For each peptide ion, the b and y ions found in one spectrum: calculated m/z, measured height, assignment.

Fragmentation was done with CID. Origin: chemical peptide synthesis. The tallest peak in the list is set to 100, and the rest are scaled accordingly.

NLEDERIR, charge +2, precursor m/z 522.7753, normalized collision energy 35
-----
> 175.119  20 [y(1)+]
> 228.134  18 [b(2)+]
> 287.177  100 [y(4)++]
> 288.203  19 [y(2)+]
> 344.690  35 [y(5)++]
> 357.177  10 [b(3)+]
> 379.177  1 [b(6)++]
> 409.212  14 [y(6)++]
> 435.719  1 [b(7)++]
> 444.304  35 [y(3)+]
> 465.754  14 [y(7)++]
> 472.204  14 [b(4)+]
> 573.347  46 [y(4)+]
> 601.246  4 [b(5)+]
> 688.374  12 [y(5)+]
> 757.348  22 [b(6)+]
> 817.416  12 [y(6)+]
> 870.432  21 [b(7)+]
> 930.500  1 [y(7)+]
-----

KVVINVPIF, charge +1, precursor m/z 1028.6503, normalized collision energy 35
-----
> 327.239  5 [b(3)+]
> 376.223  4 [y(3)+]
> 440.323  4 [b(4)+]
> 475.292  1 [y(4)+]
> 554.366  5 [b(5)+]
> 589.334  1 [y(5)+]
> 653.434  100 [b(6)+]
> 702.419  1 [y(6)+]
> 750.487  3 [b(7)+]
> 801.487  1 [y(7)+]
> 863.571  28 [b(8)+]
> 900.555  1 [y(8)+]
-----

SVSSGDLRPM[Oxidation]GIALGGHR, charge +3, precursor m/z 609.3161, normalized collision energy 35
-----
> 175.119  1 [y(1)+]
> 185.103  1 [y(3)++]
> 187.108  2 [b(2)+]
> 213.614  1 [y(4)++]
> 270.156  1 [y(5)++]
> 274.140  4 [b(3)+]
> 312.178  1 [y(2)+]
> 361.172  1 [b(4)+]
> 362.217  1 [y(7)++]
> 369.199  1 [y(3)+]
> 426.221  2 [y(4)+]
> 450.233  1 [b(9)++]
> 464.245  1 [y(9)++]
> 512.771  4 [y(10)++]
> 523.750  2 [b(10)++]
> 533.220  2 [b(6)+]
> 539.305  3 [y(5)+]
> 552.261  3 [b(11)++]
> 610.342  1 [y(6)+]
> 644.322  1 [b(13)++]
> 646.304  4 [b(7)+]
> 647.364  7 [y(12)++]
> 700.864  1 [b(14)++]
> 704.878  3 [y(13)++]
> 723.426  1 [y(7)+]
> 729.375  1 [b(15)++]
> 733.388  10 [y(14)++]
> 757.885  1 [b(16)++]
> 776.904  8 [y(15)++]
> 780.448  1 [y(8)+]
> 802.405  5 [b(8)+]
> 820.420  100 [y(16)++]
> 826.415  1 [b(17)++]
> 899.458  1 [b(9)+]
> 927.483  1 [y(9)+]
> 1024.536  1 [y(10)+]
> 1103.515  1 [b(11)+]
> 1287.636  1 [b(13)+]
> 1514.763  1 [b(16)+]
-----

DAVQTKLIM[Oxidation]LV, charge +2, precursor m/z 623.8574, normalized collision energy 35
-----
> 187.071  1 [b(2)+]
> 231.170  8 [y(2)+]
> 286.140  6 [b(3)+]
> 322.174  1 [b(6)++]
> 378.206  18 [y(3)+]
> 414.198  3 [b(4)+]
> 417.262  1 [y(7)++]
> 435.258  1 [b(8)++]
> 481.291  3 [y(8)++]
> 491.290  6 [y(4)+]
> 508.776  39 [b(9)++]
> 515.246  6 [b(5)+]
> 530.825  10 [y(9)++]
> 565.318  100 [b(10)++]
> 604.374  5 [y(5)+]
> 643.341  4 [b(6)+]
> 732.469  7 [y(6)+]
> 756.425  7 [b(7)+]
> 833.516  12 [y(7)+]
> 869.509  31 [b(8)+]
> 961.575  13 [y(8)+]
> 1016.544  30 [b(9)+]
> 1060.643  1 [y(9)+]
> 1129.629  3 [b(10)+]
> 1131.681  1 [y(10)+]
-----

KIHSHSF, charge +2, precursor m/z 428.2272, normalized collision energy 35
-----
> 166.086  100 [y(1)+]
> 239.108  1 [y(4)++]
> 242.186  14 [b(2)+]
> 253.118  41 [y(2)+]
> 302.172  15 [b(5)++]
> 307.638  14 [y(5)++]
> 345.688  79 [b(6)++]
> 364.180  13 [y(6)++]
> 379.245  46 [b(3)+]
> 390.177  22 [y(3)+]
> 466.277  8 [b(4)+]
> 477.209  43 [y(4)+]
> 603.336  40 [b(5)+]
> 614.268  71 [y(5)+]
> 690.368  8 [b(6)+]
> 727.352  36 [y(6)+]
-----

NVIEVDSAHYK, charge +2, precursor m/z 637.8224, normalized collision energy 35
-----
> 214.119  20 [b(2)+]
> 303.156  1 [y(5)++]
> 310.176  14 [y(2)+]
> 327.203  23 [b(3)+]
> 360.669  1 [y(6)++]
> 410.203  3 [y(7)++]
> 447.235  8 [y(3)+]
> 456.245  15 [b(4)+]
> 474.725  2 [y(8)++]
> 483.238  8 [b(9)++]
> 518.272  11 [y(4)+]
> 531.267  100 [y(9)++]
> 555.314  15 [b(5)+]
> 564.770  19 [b(10)++]
> 580.801  17 [y(10)++]
> 605.304  64 [y(5)+]
> 670.341  6 [b(6)+]
> 720.331  37 [y(6)+]
> 757.373  2 [b(7)+]
> 819.400  51 [y(7)+]
> 828.410  3 [b(8)+]
> 948.442  85 [y(8)+]
> 965.469  15 [b(9)+]
> 1061.526  90 [y(9)+]
> 1128.532  15 [b(10)+]
-----

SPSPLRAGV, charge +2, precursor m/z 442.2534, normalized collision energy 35
-----
> 118.086  1 [y(1)+]
> 175.108  2 [y(2)+]
> 185.092  37 [b(2)+]
> 246.145  2 [y(3)+]
> 258.169  1 [y(5)++]
> 272.124  15 [b(3)+]
> 306.695  38 [y(6)++]
> 319.685  1 [b(6)++]
> 350.211  100 [y(7)++]
> 355.203  2 [b(7)++]
> 369.177  1 [b(4)+]
> 383.714  5 [b(8)++]
> 398.737  26 [y(8)++]
> 402.246  9 [y(4)+]
> 482.261  2 [b(5)+]
> 515.330  20 [y(5)+]
> 612.383  87 [y(6)+]
> 638.362  4 [b(6)+]
> 699.415  46 [y(7)+]
> 709.399  3 [b(7)+]
> 766.421  2 [b(8)+]
> 796.468  1 [y(8)+]
-----

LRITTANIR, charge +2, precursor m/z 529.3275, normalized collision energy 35
-----
> 175.119  19 [y(1)+]
> 237.145  1 [y(4)++]
> 270.192  25 [b(2)+]
> 288.203  8 [y(2)+]
> 293.190  1 [b(5)++]
> 328.708  2 [b(6)++]
> 338.193  2 [y(6)++]
> 383.277  4 [b(3)+]
> 394.735  1 [y(7)++]
> 402.246  4 [y(3)+]
> 442.272  5 [b(8)++]
> 472.785  23 [y(8)++]
> 473.283  23 [y(4)+]
> 484.324  7 [b(4)+]
> 574.331  21 [y(5)+]
> 585.372  5 [b(5)+]
> 656.409  14 [b(6)+]
> 675.378  55 [y(6)+]
> 770.452  47 [b(7)+]
> 788.462  100 [y(7)+]
> 883.536  25 [b(8)+]
-----

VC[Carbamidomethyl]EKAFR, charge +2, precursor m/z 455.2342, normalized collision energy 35
-----
> 175.119  5 [y(1)+]
> 259.126  1 [b(4)++]
> 260.106  17 [b(2)+]
> 261.163  2 [y(4)++]
> 294.644  1 [b(5)++]
> 322.187  8 [y(2)+]
> 325.685  2 [y(5)++]
> 368.178  1 [b(6)++]
> 389.149  10 [b(3)+]
> 393.224  24 [y(3)+]
> 405.700  100 [y(6)++]
> 517.244  2 [b(4)+]
> 521.319  26 [y(4)+]
> 588.281  3 [b(5)+]
> 650.362  65 [y(5)+]
> 735.349  4 [b(6)+]
> 810.393  5 [y(6)+]
-----

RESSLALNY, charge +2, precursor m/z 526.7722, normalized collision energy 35
-----
> 182.081  24 [y(1)+]
> 286.151  3 [b(2)+]
> 287.153  4 [b(5)++]
> 296.124  51 [y(2)+]
> 322.672  4 [b(6)++]
> 373.183  2 [b(3)+]
> 379.214  37 [b(7)++]
> 409.208  22 [y(3)+]
> 436.235  28 [b(8)++]
> 460.215  3 [b(4)+]
> 480.245  11 [y(4)+]
> 573.299  23 [b(5)+]
> 593.329  1 [y(5)+]
> 644.336  69 [b(6)+]
> 680.361  1 [y(6)+]
> 757.420  100 [b(7)+]
> 767.393  1 [y(7)+]
> 871.463  58 [b(8)+]
> 896.436  1 [y(8)+]
-----

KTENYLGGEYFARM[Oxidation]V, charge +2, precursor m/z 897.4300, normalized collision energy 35
-----
> 265.122  1 [y(2)+]
> 359.193  4 [b(3)+]
> 421.223  7 [y(3)+]
> 432.217  4 [b(8)++]
> 466.221  3 [y(7)++]
> 473.235  5 [b(4)+]
> 492.260  8 [y(4)+]
> 523.242  10 [y(9)++]
> 578.269  6 [b(10)++]
> 636.299  9 [b(5)+]
> 639.328  17 [y(5)+]
> 661.316  8 [y(11)++]
> 687.322  8 [b(12)++]
> 718.337  12 [y(12)++]
> 749.383  21 [b(6)+]
> 765.373  32 [b(13)++]
> 782.859  14 [y(13)++]
> 802.392  40 [y(6)+]
> 806.404  29 [b(7)+]
> 833.383  73 [y(14)++]
> 838.891  100 [b(14)++]
> 863.426  11 [b(8)+]
> 931.434  6 [y(7)+]
> 988.456  22 [y(8)+]
> 992.468  19 [b(9)+]
> 1045.477  65 [y(9)+]
> 1155.532  13 [b(10)+]
> 1158.561  38 [y(10)+]
> 1302.600  7 [b(11)+]
> 1321.625  10 [y(11)+]
> 1373.637  8 [b(12)+]
> 1435.667  12 [y(12)+]
> 1529.738  3 [b(13)+]
> 1564.710  8 [y(13)+]
> 1665.758  9 [y(14)+]
> 1676.774  1 [b(14)+]
-----

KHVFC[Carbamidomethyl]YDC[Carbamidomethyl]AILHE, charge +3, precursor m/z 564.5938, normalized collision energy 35
-----
> 183.118  3 [b(3)++]
> 199.605  1 [y(3)++]
> 256.147  3 [y(4)++]
> 266.161  12 [b(2)+]
> 285.119  30 [y(2)+]
> 336.668  11 [b(5)++]
> 365.230  44 [b(3)+]
> 371.681  19 [y(6)++]
> 398.203  46 [y(3)+]
> 418.200  18 [b(6)++]
> 429.195  10 [y(7)++]
> 511.287  89 [y(4)+]
> 512.298  41 [b(4)+]
> 555.728  27 [b(8)++]
> 582.325  82 [y(5)+]
> 591.247  87 [b(9)++]
> 647.789  33 [b(10)++]
> 664.276  100 [y(10)++]
> 672.329  17 [b(5)+]
> 704.331  36 [b(11)++]
> 713.810  17 [y(11)++]
> 742.355  72 [y(6)+]
> 772.860  28 [b(12)++]
> 782.340  13 [y(12)++]
> 835.392  13 [b(6)+]
> 857.382  43 [y(7)+]
> 950.419  15 [b(7)+]
> 1020.445  24 [y(8)+]
> 1110.450  2 [b(8)+]
> 1180.476  3 [y(9)+]
> 1181.487  5 [b(9)+]
> 1294.571  1 [b(10)+]
> 1327.545  1 [y(10)+]
> 1407.655  1 [b(11)+]
-----

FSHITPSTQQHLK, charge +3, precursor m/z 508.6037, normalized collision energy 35
-----
> 147.113  4 [y(1)+]
> 199.132  2 [y(3)++]
> 235.108  10 [b(2)+]
> 243.129  1 [b(4)++]
> 260.197  15 [y(2)+]
> 263.161  1 [y(4)++]
> 293.653  2 [b(5)++]
> 327.190  8 [y(5)++]
> 342.179  14 [b(6)++]
> 372.167  25 [b(3)+]
> 377.714  20 [y(6)++]
> 385.695  11 [b(7)++]
> 397.256  17 [y(3)+]
> 421.230  6 [y(7)++]
> 436.219  10 [b(8)++]
> 469.756  64 [y(8)++]
> 485.251  39 [b(4)+]
> 500.248  10 [b(9)++]
> 520.280  22 [y(9)++]
> 525.314  24 [y(4)+]
> 564.278  5 [b(10)++]
> 576.822  52 [y(10)++]
> 586.298  30 [b(5)+]
> 632.807  25 [b(11)++]
> 645.352  100 [y(11)++]
> 653.373  40 [y(5)+]
> 683.351  3 [b(6)+]
> 688.868  46 [y(12)++]
> 689.349  46 [b(12)++]
> 754.421  27 [y(6)+]
> 770.383  10 [b(7)+]
> 841.453  10 [y(7)+]
> 871.431  5 [b(8)+]
> 938.505  13 [y(8)+]
> 999.489  2 [b(9)+]
> 1039.553  8 [y(9)+]
> 1127.548  2 [b(10)+]
> 1152.637  1 [y(10)+]
-----